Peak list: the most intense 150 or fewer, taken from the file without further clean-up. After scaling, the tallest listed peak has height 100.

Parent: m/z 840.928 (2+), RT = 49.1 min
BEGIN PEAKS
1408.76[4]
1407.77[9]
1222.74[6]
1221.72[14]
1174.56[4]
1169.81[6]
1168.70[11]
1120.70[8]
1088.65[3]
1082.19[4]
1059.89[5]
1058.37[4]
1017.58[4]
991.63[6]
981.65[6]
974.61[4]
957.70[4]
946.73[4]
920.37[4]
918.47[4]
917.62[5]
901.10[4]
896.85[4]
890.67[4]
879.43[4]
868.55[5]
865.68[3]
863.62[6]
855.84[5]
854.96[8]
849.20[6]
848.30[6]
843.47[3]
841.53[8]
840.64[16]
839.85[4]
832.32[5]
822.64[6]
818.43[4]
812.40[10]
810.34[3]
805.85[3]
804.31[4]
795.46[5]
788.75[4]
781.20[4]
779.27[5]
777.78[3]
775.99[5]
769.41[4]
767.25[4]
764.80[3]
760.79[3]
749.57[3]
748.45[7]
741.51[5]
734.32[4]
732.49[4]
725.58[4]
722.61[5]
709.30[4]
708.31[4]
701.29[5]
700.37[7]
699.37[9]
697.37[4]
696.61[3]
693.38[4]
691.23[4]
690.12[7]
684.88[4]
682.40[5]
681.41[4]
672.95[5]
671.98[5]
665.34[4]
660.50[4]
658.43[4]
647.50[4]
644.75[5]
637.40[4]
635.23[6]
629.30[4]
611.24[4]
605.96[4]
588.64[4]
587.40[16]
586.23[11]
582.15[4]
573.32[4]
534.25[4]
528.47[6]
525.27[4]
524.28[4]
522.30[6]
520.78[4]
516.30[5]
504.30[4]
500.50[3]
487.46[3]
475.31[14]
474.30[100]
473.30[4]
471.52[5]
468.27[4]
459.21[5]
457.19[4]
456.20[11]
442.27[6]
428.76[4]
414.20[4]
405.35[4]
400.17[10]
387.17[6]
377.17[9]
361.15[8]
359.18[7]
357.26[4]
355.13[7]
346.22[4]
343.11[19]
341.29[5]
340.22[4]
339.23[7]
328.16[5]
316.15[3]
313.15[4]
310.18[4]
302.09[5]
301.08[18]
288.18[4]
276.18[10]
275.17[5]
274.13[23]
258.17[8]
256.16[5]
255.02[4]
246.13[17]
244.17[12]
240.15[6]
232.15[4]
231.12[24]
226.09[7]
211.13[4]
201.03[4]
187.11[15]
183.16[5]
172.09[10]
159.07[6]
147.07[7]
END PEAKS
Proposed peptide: SWSVTEQYLIPTEK (confidence 99%)
Elemental formula: C77H117N17O25
Share of listed intensity explained: 33%
Backbone bonds with an ion: 11 of 13
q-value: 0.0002
Source protein: Endoglucanase F (celCCF, P37698)
Protein's organism: Ruminiclostridium cellulolyticum
Observed mass: 1679.841 Da
Ions assigned:
y1: 147.07
W immonium: 159.07
a2: 246.13
b2-H2O: 256.16
y2-H2O: 258.17
b2: 274.13
y2: 276.18
b3-H2O: 343.11
y3-H2O: 359.18
b3: 361.15
y3: 377.17
b4-H2O: 442.27
y4-H2O: 456.20
y4: 474.30
y4 iso1: 475.31
y5: 587.40
y6-H2O: 682.40
b7: 818.43
y8: 991.63
y9: 1120.70
y10: 1221.72
y10 iso1: 1222.74
y12: 1407.77
y12 iso1: 1408.76

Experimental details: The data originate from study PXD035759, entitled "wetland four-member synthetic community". Sample conditions: organism: Ruminiclostridium cellulolyticum + Desulfovibrio vulgaris + Methanospirillum hungatei + Methanosaeta concilii; strain: H10 + Hildenborough + JF-1 + GP6; material: cells (quad-culture cell pellet); medium: modified VM medium with 10 g/L cellulose. For digestion, trypsin was used. Setup: LTQ Orbitrap Elite, HCD. Fragments were measured at unit resolution, so match them within 0.5 m/z.